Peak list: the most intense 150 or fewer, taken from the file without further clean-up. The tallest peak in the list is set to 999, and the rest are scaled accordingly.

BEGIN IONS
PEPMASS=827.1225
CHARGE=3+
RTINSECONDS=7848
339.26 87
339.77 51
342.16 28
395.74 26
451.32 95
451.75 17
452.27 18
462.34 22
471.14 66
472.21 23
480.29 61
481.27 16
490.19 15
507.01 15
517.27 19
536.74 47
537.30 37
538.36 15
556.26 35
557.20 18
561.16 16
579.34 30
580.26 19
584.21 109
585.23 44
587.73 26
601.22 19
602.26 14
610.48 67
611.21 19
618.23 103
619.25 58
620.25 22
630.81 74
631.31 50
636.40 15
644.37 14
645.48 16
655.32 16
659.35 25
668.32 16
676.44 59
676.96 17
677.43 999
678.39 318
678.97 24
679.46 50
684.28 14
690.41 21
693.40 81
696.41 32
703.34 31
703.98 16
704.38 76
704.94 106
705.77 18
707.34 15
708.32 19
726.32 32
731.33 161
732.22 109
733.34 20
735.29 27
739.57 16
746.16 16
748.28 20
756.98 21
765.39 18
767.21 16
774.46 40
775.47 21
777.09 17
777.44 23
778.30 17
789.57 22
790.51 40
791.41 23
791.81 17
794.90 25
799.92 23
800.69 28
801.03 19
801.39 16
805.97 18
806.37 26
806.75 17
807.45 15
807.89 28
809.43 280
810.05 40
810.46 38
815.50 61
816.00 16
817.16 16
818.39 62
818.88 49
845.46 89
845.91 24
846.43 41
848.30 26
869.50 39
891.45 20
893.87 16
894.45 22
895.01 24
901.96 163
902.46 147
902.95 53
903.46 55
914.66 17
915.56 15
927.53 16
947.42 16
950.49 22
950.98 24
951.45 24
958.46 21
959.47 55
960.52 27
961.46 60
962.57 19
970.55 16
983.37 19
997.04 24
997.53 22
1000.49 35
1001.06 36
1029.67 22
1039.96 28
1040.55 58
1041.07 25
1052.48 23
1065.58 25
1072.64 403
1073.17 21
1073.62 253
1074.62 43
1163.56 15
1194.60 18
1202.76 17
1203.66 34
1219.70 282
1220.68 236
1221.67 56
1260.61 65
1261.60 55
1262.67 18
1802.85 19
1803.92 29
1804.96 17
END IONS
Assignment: (+304.21)-LQDLAGGIFPEDEIPEK(+304.21) - almost certain, 99%
Precursor mass error: -1.9 ppm | Matched intensity: 46% | Cleavages seen: 9 of 16 | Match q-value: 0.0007 | From protein: Ribosomal RNA processing protein 1 homolog A (RRP1, P56182)
Ion assignments: 339.26 -> y3 2+, 395.74 -> y4 2+, 451.32 -> y1, 610.48 -> b9 2+, 630.81 -> y8 2+, 677.43 -> y3, 678.39 -> y3 M+1, 704.38 -> y9 2+, 774.46 -> b4, 775.47 -> b4 M+1, 789.57 -> y11 2+, 790.51 -> y4, 791.41 -> y4 M+1, 809.43 -> y12-NH3 2+ or y12-H2O 2+, 845.46 -> b5 or b13 2+, 901.96 -> b14 2+, 950.49 -> b15 2+, 959.47 -> b7, 960.52 -> b7 M+1, 1072.64 -> b8, 1219.70 -> b9, 1220.68 -> b9 M+1, 1260.61 -> y8, 1261.60 -> y8 M+1

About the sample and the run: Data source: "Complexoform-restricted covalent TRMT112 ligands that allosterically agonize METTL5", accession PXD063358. The sample comes from Homo sapiens. Sample details: strain: Ramos; material: cells; extract: streptavidin enrichment of probe-labelled proteins (protein-directed ABPP); method: TMT multiplex, MS3, Orbitrap; multiplexed conditions: DMSO or competitors FWG-1A, FWG-1B, FWG-2A, FWG-2B (50 µM, 3 h) followed by alkyne probes FWG-3A, FWG-3B, FWG-4A, FWG-4B (10 µM, 1 h); fraction: 06. The proteins underwent trypsin digestion. Fragmentation mode: CID. Fragments were measured at unit resolution, so match them within 0.5 m/z.